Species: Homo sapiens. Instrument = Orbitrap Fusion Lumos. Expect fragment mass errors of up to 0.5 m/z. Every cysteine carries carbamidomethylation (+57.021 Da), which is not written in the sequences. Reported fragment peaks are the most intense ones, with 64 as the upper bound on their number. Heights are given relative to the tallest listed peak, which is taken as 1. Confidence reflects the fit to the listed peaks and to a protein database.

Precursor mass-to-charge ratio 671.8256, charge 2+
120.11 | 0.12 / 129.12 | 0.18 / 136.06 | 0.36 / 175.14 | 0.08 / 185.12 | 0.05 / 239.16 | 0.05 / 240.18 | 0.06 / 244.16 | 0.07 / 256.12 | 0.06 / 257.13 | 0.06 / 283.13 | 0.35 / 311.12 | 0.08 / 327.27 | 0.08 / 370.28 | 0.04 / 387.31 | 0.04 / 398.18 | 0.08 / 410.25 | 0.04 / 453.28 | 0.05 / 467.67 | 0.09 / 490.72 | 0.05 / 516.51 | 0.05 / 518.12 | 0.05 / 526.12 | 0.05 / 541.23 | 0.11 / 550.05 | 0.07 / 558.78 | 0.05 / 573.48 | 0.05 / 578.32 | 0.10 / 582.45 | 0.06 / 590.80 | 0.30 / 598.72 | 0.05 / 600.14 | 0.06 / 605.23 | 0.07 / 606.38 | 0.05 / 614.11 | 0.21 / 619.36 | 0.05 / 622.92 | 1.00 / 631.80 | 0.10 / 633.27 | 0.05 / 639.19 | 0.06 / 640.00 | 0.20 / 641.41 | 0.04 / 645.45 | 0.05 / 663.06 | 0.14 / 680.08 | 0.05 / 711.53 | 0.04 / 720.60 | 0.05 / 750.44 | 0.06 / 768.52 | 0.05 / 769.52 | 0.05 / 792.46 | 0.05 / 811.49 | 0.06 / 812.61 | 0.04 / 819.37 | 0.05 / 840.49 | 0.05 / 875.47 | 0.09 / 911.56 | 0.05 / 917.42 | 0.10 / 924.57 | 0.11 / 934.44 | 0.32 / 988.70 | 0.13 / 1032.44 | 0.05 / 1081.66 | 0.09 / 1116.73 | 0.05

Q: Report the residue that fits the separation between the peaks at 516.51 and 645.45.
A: gap=128.94; residue=glutamate (E); residue mass=129.04

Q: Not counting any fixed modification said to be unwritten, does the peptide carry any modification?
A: Yes, report phosphorylation on T4 and oxidation on M5.

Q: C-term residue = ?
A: Arginine (R).

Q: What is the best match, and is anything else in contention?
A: KQIT(ph)M(ox)EELVR
Assignment confidence: 0.99

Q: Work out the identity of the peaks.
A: 175.14 y_1, 239.16 b_2-H2O, 240.18 b_2-NH3, 256.12 y_2-H2O, 387.31 y_3, 453.28 b_4-H3PO4, 516.51 y_4, 600.14 b_5-H3PO4, 622.92 p-H3PO4(2+), 645.45 y_5, 663.06 p-H2O(2+), 792.46 y_6, 875.47 y_7-H3PO4, 988.70 y_8-H3PO4, 1116.73 y_9-H3PO4

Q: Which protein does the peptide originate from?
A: Plectin (PLEC, Q15149), residues 4027 to 4036.

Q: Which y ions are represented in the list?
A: y1, y3, y4, y5 and y6.

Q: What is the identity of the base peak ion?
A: m/z 622.92 is identified as p-H3PO4(2+), representing the whole peptide after loss of phosphoric acid.